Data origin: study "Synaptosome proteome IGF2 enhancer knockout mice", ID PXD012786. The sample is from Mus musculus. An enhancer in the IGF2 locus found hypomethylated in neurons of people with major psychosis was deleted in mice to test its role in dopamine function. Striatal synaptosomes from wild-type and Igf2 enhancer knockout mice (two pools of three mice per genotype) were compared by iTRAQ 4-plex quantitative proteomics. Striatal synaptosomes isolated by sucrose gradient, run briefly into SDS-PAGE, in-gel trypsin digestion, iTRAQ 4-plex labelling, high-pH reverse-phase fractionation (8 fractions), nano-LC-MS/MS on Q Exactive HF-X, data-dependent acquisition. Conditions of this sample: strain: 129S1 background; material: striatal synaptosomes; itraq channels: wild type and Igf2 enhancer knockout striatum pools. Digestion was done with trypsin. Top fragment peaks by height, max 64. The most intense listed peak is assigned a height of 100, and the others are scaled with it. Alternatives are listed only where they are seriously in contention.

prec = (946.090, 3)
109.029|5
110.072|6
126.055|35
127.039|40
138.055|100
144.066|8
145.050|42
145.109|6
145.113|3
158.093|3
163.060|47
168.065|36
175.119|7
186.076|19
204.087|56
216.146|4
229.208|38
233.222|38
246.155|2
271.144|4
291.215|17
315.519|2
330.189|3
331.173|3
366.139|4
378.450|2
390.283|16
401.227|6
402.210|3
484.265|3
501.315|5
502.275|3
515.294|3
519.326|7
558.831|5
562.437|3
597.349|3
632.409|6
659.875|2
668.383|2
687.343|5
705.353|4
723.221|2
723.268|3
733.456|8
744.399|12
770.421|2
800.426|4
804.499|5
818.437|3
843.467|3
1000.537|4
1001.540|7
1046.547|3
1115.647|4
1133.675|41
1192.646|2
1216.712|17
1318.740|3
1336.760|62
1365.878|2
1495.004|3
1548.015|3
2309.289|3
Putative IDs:
1. [+144.1021]-AN[+1702.5813]ATIEVK[+144.1021], probability 90%
PTMs: an iTRAQ 4-plex tag on the N-terminus, an N-glycan of composition HexNAc2Hex8 on N2 and an iTRAQ 4-plex tag on K8 | Formula: C108[13C]6H194N14[15N]2O65 | Theoretical neutral mass: 2835.2509 Da | Species: Mus musculus | Residues the ladder does not order: none
Peak annotations:
138.055 → HexNAc fragment
144.066 → HexNAc fragment
145.109 → intact tag
168.065 → HexNAc-2H2O
186.076 → HexNAc-H2O
204.087 → HexNAc
216.146 → b1
291.215 → y1
330.189 → b2
366.139 → HexHexNAc
390.283 → y2
401.227 → b3
484.265 → b4-H2O
501.315 → y3-H2O
502.275 → b4
519.326 → y3
597.349 → b5-H2O
632.409 → y4
733.456 → y5
744.399 → b6
770.421 → Y2(2+)
804.499 → y6
843.467 → b7
1133.675 → Y0
1336.760 → Y1